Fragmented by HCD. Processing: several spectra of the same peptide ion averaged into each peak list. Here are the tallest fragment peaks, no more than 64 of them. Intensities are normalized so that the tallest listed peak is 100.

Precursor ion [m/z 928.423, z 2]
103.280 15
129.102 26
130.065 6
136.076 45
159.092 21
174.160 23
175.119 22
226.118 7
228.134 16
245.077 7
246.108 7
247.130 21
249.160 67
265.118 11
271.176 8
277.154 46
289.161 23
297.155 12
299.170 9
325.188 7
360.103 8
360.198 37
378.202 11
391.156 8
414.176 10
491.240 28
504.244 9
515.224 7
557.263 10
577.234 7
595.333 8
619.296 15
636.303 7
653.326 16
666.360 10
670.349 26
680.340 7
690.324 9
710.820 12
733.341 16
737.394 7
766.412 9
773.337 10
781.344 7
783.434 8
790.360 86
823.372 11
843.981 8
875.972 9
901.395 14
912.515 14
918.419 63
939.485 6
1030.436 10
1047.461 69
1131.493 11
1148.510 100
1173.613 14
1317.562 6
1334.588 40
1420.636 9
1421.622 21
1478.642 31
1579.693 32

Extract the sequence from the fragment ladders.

Precursor (2+) at m/z 928.423: neutral mass 1854.831 Da.

Stepping through the y ions from the C-terminus, beginning from water plus a proton (19.018):
y1 175.119: +156.101 = R
y2 289.161: +114.042 = N
y3 360.198: +71.037 = A
y4 491.240: +131.042 = M
y5 619.296: +128.056 = Q
y6 733.341: +114.045 = N
y7 790.360: +57.019 = G
y8 918.419: +128.059 = Q
y9 1047.461: +129.042 = E
y10 1148.510: +101.049 = T
y11 1334.588: +186.078 = W
y12 1421.622: +87.034 = S
y13 1478.642: +57.020 = G
y14 1579.693: +101.051 = T
What is left from the last y ion to MH+: 276.15 = possibly L/I + Y

b ions read from the N-terminal end; the starting point is a proton (1.007):
b2 277.154: +276.147 = possibly L/I + Y
b3 378.202: +101.048 = T

Sequence with mass gaps: <276.147>TGSWTEQGNQMANR.

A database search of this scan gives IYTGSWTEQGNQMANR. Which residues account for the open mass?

- IY: calculated 276.147, observed 276.147
Total: 1854.832 Da calculated, 1854.831 Da from the precursor.

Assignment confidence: almost certain, 99%
Labelled peaks: 175.119 y1 | 289.161 y2 | 360.198 y3 | 491.240 y4 | 619.296 y5 | 733.341 y6 | 790.360 y7 | 918.419 y8 | 1047.461 y9 | 1148.510 y10 | 1334.588 y11 | 1421.622 y12 | 1478.642 y13 | 1579.693 y14 | 277.154 b2 | 378.202 b3 | 773.337 y7-NH3 | 901.395 y8-NH3 | 1030.436 y9-NH3 | 1131.493 y10-NH3 | 1317.562 y11-NH3 | 781.344 y14-H2O(2+) | 504.244 b5-H2O | 690.324 b6-H2O | 249.160 a2 | 246.108 int. TGS | 265.118 int. YT | 136.076 imm(Y) | 159.092 imm(W)